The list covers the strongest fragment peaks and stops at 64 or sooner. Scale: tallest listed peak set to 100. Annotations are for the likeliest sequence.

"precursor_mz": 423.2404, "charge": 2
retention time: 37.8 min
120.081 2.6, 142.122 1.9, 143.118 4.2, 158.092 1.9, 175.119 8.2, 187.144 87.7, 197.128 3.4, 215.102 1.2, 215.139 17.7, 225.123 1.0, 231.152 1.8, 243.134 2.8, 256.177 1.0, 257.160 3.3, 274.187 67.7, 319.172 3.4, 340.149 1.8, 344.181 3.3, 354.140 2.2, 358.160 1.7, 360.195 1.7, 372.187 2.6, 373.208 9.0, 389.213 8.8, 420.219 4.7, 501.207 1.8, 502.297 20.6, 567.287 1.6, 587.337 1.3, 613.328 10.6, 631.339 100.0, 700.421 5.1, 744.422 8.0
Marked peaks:
158.092 y1-NH3
175.119 y1
187.144 a2
197.128 b2-H2O
215.102 int(DV)
215.139 b2
225.123 int(LE-H2O)
243.134 int(LE)
256.177 y2-H2O
257.160 y2-NH3
274.187 y2
340.149 int(EID-H2O)
344.181 b3
358.160 int(EID)
372.187 y3-NH3
389.213 y3
502.297 y4
613.328 y5-H2O
631.339 y5
744.422 y6
Matches:
#1 TLEIDVR, probability 99%
Calculated mass: 844.4654 Da | Error: +1.0 ppm | Cleavages seen: 6 of 6 | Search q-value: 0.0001 | From protein: DNA-directed RNA polymerase subunit alpha (rpoA, P66705) | Residues: 96-102 | Organism: Staphylococcus aureus | Neutral mass: 844.466 Da
Probable co-eluting peptide: DTHFVTFTGSR (3+), giving y3 319.172, b3 354.140, y4 420.219, b4 501.207, y5 567.287

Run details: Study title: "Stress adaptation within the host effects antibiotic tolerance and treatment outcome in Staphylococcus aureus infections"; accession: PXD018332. The biological material was derived from Staphylococcus aureus. Recorded for this sample: extract: insoluble protein fraction, trypsin digest. The protease used was trypsin. The mass spectrometer was Q Exactive.